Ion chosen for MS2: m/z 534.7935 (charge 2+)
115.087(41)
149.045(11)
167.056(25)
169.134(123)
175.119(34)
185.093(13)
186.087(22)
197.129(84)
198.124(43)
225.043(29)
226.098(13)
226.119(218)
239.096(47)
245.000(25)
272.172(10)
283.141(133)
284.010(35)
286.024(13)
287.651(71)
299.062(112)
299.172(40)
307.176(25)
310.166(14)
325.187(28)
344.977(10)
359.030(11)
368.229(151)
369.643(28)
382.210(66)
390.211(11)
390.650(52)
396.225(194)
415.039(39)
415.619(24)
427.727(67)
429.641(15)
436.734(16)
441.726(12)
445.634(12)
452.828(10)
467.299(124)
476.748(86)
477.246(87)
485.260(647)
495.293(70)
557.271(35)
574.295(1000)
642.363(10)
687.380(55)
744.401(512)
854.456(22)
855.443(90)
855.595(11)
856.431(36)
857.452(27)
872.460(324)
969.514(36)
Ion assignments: 169.134 -> a(2)+, 175.119 -> y(1)+, 185.093 -> int(PS), 186.087 -> int(QG), 197.129 -> b(2)+, 198.124 -> int(PQ-CO), 226.119 -> int(PQ), 283.141 -> int(PQG), 287.651 -> y(5)++, 299.172 -> int(QGI), 307.176 -> b(3)-H2O+, 325.187 -> b(3)+, 382.210 -> b(4)+, 390.211 -> y(3)+, 396.225 -> int(PQGI), 427.727 -> y(8)-H2O++, 436.734 -> y(8)++, 467.299 -> a(5)+, 476.748 -> y(9)-NH3++, 477.246 -> y(4)+, 485.260 -> y(9)++, 495.293 -> b(5)+, 557.271 -> y(5)-NH3+, 574.295 -> y(5)+, 687.380 -> y(6)+, 744.401 -> y(7)+, 854.456 -> y(8)-H2O+, 872.460 -> y(8)+, 969.514 -> y(9)+
First choice: VPQGIPSNTR
Chance of being right: 99%
Lower-ranked matches: nothing close
PTMs: none
Precursor error: +0.1 ppm
Explained intensity: 82%
Protein: Leucine-rich repeat-containing protein 4 (LRRC4, Q9HBW1)
Organism: Homo sapiens
Observed mass: 1067.572 Da
Residues whose order the peaks leave open: N8-T9

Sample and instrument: Source organism: Homo sapiens. The fragments were produced by HCD.